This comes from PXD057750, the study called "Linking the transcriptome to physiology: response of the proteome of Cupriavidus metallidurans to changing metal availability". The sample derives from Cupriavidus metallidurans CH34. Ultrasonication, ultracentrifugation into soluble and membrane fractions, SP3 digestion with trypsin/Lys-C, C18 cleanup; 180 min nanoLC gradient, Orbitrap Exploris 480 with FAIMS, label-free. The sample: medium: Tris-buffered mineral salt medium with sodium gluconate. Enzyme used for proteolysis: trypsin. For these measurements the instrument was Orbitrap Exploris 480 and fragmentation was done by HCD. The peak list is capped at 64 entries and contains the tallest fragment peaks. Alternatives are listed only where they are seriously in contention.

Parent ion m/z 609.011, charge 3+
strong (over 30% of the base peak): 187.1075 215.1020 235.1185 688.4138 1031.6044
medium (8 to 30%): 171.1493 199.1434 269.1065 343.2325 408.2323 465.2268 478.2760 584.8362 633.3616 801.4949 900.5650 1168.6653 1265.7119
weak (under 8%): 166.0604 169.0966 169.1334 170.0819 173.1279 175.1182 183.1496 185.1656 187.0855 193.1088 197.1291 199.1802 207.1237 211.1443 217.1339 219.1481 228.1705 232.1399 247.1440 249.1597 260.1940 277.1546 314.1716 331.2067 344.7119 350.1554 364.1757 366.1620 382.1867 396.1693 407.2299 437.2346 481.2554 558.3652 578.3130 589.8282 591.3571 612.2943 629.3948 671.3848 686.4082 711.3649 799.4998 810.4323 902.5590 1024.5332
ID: DVVVFPHMVIPLFVGR
Assignment confidence: 99%
Molecular formula: C88H137N21O19S
Monoisotopic mass: 1824.0120 Da
Explained intensity: 76%
Cleavages seen: 13 of 15
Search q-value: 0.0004
Protein: Lon protease (lon, Q1LM64)
Protein positions: 21-36
Organism: Cupriavidus metallidurans
Order taken from the database: D1-V2, V4-F5
Fragment annotation:
187.1075 a2
688.4138 y6
215.1020 b2
1031.6044 y9
235.1185 internal PH
900.5650 y8
801.4949 y7
584.8362 y10++
478.2760 y4
465.2268 internal PHMV
1265.7119 y11
1168.6653 y10
199.1434 internal VV
633.3616 y11++
269.1065 internal HM
171.1493 internal VV-CO
314.1716 b3
207.1237 internal PH-CO
183.1496 internal IP-CO
175.1182 y1
578.3130 internal PHMVI
211.1443 internal IP
591.3571 y5
671.3848 y6-NH3
481.2554 internal VFPH
382.1867 internal FPH
1024.5332 b9
247.1440 internal VF
232.1399 y2
331.2067 y3
344.7119 y6++
219.1481 internal VF-CO